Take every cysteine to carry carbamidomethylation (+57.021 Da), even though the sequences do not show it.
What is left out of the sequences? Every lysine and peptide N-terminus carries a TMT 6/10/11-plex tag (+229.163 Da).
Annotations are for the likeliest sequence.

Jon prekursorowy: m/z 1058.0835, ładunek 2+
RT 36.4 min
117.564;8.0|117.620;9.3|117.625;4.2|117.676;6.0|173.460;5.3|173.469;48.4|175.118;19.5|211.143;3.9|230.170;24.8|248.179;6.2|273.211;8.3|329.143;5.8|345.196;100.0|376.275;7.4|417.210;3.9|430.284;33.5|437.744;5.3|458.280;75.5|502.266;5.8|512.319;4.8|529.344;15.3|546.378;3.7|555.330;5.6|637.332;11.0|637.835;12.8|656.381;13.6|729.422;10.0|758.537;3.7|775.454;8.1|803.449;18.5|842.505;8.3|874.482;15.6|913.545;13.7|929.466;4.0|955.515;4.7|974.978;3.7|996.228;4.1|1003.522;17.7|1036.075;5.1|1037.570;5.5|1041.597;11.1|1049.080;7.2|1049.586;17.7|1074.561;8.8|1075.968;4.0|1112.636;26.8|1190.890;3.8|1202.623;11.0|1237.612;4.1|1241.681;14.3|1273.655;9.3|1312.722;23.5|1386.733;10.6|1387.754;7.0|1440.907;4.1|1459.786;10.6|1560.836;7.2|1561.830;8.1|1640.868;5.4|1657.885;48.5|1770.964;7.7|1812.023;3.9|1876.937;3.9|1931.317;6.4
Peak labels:
ion	m/z
y1 +R	175.12
y4 +QII	529.34
y6 +AE	729.42
y7 +I	842.51
y8 +A	913.55
y9 +Q	1041.60
y10 +A	1112.64
y11 +E	1241.68
y12 +A	1312.72
y13 +F	1459.79
y14 +T	1560.84
y15 +P	1657.89
y16 +L	1770.96
b1 +D	345.20
b2 +L	458.28
b3 +P	555.33
b4 +T	656.38
b5 +F	803.45
b6 +A	874.48
b7 +E	1003.52
b8 +A	1074.56
b9 +Q	1202.62
b10 +A	1273.66
b11 +I	1386.73
y4-NH3	512.32
y15-NH3	1640.87
a2	430.28
a5	775.45
precursor-H2O(2+)	1049.08
int. LP	211.14
int. EAQ	329.14
int. PTFA	417.21
cleaved tag	230.17
precursor-H2O(2+) 13C	1049.59
y14 13C	1561.83
Shortlist:
- DLPTFAEAQAIAEQIIR, probability 0.99
Mods: only the fixed ones; Explained intensity: 75%; Cleavages seen: 13 of 16; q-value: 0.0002; Protein: ATP synthase subunit gamma (CTHT_0057740, G0SCM3); Observed mass: 2114.152 Da

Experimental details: The sample analysed here came from Thermochaetoides thermophila. Sample details: strain: CGMCC 3.17990; material: mycelium; medium: CCM medium; time: 3 days growth; temperature: 30, 50 and 55 °C mixed in one TMT set; fraction: 10. The digestion used trypsin. Precursors were fragmented using HCD; instrument: Q Exactive Plus.